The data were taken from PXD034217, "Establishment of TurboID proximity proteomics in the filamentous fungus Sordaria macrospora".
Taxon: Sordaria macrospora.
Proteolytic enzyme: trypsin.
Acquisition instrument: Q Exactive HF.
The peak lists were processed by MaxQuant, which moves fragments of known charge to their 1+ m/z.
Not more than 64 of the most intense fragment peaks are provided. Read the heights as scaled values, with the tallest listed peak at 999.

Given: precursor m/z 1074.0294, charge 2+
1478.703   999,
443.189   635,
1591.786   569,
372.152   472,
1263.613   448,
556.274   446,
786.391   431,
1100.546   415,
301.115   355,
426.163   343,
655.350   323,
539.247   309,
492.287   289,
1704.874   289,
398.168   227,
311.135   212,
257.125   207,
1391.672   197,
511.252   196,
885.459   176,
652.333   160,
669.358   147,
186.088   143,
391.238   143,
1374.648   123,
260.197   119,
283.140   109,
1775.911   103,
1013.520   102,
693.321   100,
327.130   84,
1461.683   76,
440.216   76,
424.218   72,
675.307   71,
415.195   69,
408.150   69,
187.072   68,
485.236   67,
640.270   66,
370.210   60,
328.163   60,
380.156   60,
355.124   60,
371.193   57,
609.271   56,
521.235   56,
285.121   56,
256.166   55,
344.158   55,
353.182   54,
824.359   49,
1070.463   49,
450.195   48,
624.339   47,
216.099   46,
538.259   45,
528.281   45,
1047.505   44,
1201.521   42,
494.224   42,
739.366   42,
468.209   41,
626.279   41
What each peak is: 260.197 [y2], 391.238 [y3], 492.287 [y4], 655.350 [y5], 786.391 [y6], 885.459 [y7], 1013.520 [y8], 1100.546 [y9], 1263.613 [y10], 1391.672 [y11], 1478.703 [y12], 1591.786 [y13], 1704.874 [y14], 1775.911 [y15], 187.072 [b2], 301.115 [b3], 372.152 [b4], 443.189 [b5], 556.274 [b6], 669.358 [b7], 1047.505 [b10], 1374.648 [y11-NH3], 1461.683 [y12-NH3], 355.124 [b4-NH3], 426.163 [b5-NH3], 538.259 [b6-H2O], 539.247 [b6-NH3], 652.333 [b7-NH3], 739.366 [b8-NH3], 344.158 [a4], 415.195 [a5], 528.281 [a6], 186.088 [internal AN], 216.099 [internal SQ], 256.166 [internal AAL], 257.125 [internal ANA], 328.163 [internal ANAA], 370.210 [internal NAAL]
First choice: DANAALLSQYSQVMYTMLK, 0.99
PTMs: none
Molecular formula: C94H151N23O30S2
Calculated monoisotopic mass: 2146.0439 Da
Error: +0.2 ppm
Intensity explained: 81%
Backbone bonds with an ion: 16 of 18
Protein: Uncharacterized protein (SMACR_05559, A0A8S8ZTV1)
Position in protein: 105-123
Organism: Sordaria macrospora
Neutral mass: 2146.044 Da
Order taken from the database: D1-A2, L18-K19